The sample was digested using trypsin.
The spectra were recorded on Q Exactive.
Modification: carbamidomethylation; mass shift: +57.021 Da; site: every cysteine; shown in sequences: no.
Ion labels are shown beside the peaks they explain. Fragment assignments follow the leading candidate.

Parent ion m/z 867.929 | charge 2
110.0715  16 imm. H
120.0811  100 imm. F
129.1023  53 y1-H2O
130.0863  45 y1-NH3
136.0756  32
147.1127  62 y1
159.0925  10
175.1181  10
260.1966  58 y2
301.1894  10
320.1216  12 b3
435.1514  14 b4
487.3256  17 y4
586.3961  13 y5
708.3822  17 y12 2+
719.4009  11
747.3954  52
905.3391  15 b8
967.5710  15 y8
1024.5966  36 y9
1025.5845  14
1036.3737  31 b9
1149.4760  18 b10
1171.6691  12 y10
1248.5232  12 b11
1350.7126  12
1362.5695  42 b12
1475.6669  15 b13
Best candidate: FGDDEFGHMLVNILK [99%]
Modified residues: none | Monoisotopic mass: 1733.8447 Da | Matched intensity: 80% | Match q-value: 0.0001